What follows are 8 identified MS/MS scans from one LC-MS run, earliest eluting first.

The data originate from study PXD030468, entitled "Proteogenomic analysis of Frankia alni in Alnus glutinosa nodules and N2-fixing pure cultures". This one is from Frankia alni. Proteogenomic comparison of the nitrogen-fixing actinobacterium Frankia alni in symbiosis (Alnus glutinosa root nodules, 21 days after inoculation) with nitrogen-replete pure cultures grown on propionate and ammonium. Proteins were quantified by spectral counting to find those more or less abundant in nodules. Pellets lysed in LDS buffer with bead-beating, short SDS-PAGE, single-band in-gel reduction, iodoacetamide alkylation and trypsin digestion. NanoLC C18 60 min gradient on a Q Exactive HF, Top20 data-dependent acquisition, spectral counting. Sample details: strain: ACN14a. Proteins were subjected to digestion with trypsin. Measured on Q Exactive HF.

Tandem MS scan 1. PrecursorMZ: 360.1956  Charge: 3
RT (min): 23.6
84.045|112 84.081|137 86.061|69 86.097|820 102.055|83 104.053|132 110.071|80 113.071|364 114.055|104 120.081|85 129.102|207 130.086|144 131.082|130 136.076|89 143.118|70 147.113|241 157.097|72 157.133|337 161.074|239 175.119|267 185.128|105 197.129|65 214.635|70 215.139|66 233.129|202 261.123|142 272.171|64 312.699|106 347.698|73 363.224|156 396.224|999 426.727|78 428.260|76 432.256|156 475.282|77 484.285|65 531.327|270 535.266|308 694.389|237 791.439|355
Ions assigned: 396.224 y6++ | 791.439 y6 | 531.327 y4 | 175.119 y1 | 694.389 y5 | 129.102 a2 | 432.256 y3 | 84.081 immonium K-NH3 | 104.053 immonium M | 84.045 immonium E-H2O | 136.076 immonium Y | 102.055 immonium E | 347.698 y5++ | 157.097 b2
Best candidate: VGMPYVKER
Conf.: 0.99
Formula: C48H79N13O13S

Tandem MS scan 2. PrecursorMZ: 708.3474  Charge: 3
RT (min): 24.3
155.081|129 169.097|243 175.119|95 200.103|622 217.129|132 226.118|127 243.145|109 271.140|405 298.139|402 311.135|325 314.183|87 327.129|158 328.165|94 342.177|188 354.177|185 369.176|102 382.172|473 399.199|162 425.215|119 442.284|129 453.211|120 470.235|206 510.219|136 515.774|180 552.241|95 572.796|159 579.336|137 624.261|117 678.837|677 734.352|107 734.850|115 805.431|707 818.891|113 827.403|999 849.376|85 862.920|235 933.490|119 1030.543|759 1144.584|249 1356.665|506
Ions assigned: 827.403 y16++ | 1030.543 y10 | 805.431 y7 | 678.837 y13++ | 200.103 b3 | 1356.665 y13 | 382.172 b5-NH3 | 271.140 internal AAQ | 298.139 internal PAE | 311.135 b4-NH3 | 1144.584 y11 | 169.097 internal AP | 862.920 y17++ | 470.235 b6 | 342.177 internal AAQA | 515.774 y10++ | 399.199 b5 | 572.796 y11++ | 327.129 internal PDN | 579.336 y5 | 510.219 internal PAEPD | 155.081 internal PG | 226.118 internal PGA | 453.211 b6-NH3 | 933.490 y9 | 624.261 internal PAEPDN | 734.850 y14-NH3++ | 818.891 y16-NH3++ | 734.352 y14-H2O++ | 369.176 internal APAE | 175.119 y1 | 552.241 internal PDNPGA | 328.165 b4
Best candidate: GAAQAAPAEPDNPGAPEHGPIR
Conf.: 0.99
Formula: C90H139N29O31

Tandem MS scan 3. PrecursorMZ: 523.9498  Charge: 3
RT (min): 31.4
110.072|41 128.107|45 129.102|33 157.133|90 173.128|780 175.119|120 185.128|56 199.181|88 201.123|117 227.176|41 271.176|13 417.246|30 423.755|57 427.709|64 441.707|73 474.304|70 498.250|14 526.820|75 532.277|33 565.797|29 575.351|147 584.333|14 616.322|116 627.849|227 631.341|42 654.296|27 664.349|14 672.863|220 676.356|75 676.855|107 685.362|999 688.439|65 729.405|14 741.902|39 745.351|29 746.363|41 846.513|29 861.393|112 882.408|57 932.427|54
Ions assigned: 685.362 y12++ | 173.128 a2 | 627.849 y11++ | 575.351 y5 | 175.119 y1 | 201.123 b2 | 676.855 y12-NH3++ | 676.356 y12-H2O++ | 526.820 y9++ | 441.707 b8++ | 474.304 y4 | 688.439 y6 | 882.408 b8 | 110.072 immonium H | 741.902 y13++ | 745.351 b7 | 498.250 b9++ | 584.333 y10++ | 271.176 y2-NH3
Best candidate: SIDSDRAHLTSVLR
Conf.: 0.99
Formula: C65H112N22O23

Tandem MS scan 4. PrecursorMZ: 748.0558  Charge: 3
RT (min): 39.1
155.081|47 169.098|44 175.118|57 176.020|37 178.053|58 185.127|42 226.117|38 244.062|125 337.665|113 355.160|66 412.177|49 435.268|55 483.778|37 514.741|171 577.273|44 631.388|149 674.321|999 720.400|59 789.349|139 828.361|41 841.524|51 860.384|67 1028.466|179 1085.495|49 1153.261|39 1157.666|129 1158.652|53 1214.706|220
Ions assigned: 674.321 y8 | 1214.706 b13 | 1028.466 y12 | 514.741 y12++ | 631.388 b6 | 789.349 y9 | 1157.666 b12 | 337.665 y8++ | 860.384 y10 | 355.160 internal PAAD | 175.118 y1 | 435.268 b4 | 841.524 b8 | 1085.495 y13 | 155.081 internal GP | 169.098 internal PA | 577.273 y7 | 185.127 b2 | 226.117 internal AGP
Best candidate: ALLHPVPLSTGAGPAADPGGSGGSR
Conf.: 0.90
Formula: C96H156N30O32

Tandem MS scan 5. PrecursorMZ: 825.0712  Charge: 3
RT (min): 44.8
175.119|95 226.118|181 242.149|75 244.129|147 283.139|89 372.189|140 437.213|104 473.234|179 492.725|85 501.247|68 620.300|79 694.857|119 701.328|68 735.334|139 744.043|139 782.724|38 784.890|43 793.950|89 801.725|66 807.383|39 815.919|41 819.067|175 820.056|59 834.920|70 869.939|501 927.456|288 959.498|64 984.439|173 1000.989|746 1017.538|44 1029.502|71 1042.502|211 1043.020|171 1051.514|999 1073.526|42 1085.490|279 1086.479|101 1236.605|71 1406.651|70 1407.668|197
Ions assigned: 1051.514 y18++ | 1000.989 y17++ | 869.939 y15++ | 927.456 y16++ | 1085.490 y9 | 1042.502 y18-H2O++ | 473.234 b5 | 819.067 prec-H2O+++ | 984.439 y8 | 244.129 internal DK | 372.189 b4 | 744.043 y19+++ | 735.334 b7 | 694.857 b13++ | 175.119 y1 | 492.725 y8++ | 620.300 b6 | 701.328 y5 | 501.247 y3 | 784.890 y13++
Best candidate: AGDKTFDAVVRIDTPGEAEYYR
Conf.: 0.90
Formula: C109H165N29O37

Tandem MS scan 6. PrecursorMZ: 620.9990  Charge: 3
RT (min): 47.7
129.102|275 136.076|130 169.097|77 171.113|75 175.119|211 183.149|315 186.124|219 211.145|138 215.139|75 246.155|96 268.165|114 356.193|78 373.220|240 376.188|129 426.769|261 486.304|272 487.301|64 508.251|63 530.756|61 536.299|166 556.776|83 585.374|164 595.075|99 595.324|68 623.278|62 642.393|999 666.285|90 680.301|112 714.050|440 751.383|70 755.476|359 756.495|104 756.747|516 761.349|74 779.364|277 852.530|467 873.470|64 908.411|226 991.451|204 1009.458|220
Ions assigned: 642.393 y6 | 852.530 y8 | 755.476 y7 | 183.149 internal PL-CO | 779.364 b8 | 486.304 y4 | 426.769 y8++ | 373.220 y3 | 908.411 b9 | 1009.458 b10 | 175.119 y1 | 991.451 b10-H2O | 585.374 y5 | 211.145 internal PL | 268.165 internal PLG | 680.301 b7 | 356.193 y3-NH3 | 215.139 a2 | 171.113 internal LG | 508.251 b5 | 623.278 b6
Best candidate: LEGHADGVETPLGVLPTR
Conf.: 0.99
Formula: C81H133N23O27

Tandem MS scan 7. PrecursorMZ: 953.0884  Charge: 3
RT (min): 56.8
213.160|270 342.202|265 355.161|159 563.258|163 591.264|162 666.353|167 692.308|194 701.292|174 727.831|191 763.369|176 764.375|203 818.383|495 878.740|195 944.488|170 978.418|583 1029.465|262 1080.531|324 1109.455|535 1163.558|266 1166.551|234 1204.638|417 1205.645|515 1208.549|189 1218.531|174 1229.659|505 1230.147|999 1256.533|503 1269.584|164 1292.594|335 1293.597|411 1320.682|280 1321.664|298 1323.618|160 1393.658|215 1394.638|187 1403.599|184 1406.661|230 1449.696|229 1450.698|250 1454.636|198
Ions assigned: 978.418 y9 | 1109.455 y10 | 1256.533 y11 | 818.383 y8 | 1029.465 b9 | 1454.636 b13 | 692.308 b12++ | 727.831 b13++ | 1403.599 y12 | 591.264 y5 | 355.161 internal PEQ
Best candidate: LSQGDYDHLPEQAFFMC(cam)GGIEDAEK
Conf.: 0.90
Formula: C124H181N31O43S2

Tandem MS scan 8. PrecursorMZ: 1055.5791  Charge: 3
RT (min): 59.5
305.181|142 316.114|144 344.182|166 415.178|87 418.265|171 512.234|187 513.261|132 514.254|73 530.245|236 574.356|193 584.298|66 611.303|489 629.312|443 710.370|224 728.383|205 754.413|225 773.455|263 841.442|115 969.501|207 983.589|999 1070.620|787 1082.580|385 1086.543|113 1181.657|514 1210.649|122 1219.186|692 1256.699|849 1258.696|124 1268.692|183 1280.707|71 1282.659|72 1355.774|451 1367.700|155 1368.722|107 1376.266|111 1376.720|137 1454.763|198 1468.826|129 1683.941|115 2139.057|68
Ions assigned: 983.589 y10 | 1256.699 y12 | 1070.620 y11 | 1219.186 y24++ | 611.303 b6-H2O | 1355.774 y13 | 629.312 b6 | 1082.580 b21-H2O++ | 773.455 y8 | 530.245 b5 | 710.370 b7-H2O | 728.383 b7 | 574.356 y6 | 512.234 b5-H2O | 418.265 y4 | 344.182 b3 | 316.114 internal EAD | 305.181 y3 | 1210.649 y24-NH3++ | 1683.941 y16
Best candidate: TIEADVVPASEKAGISQIVWSPIAQGVLTGK
Conf.: 0.99
Formula: C142H234N36O45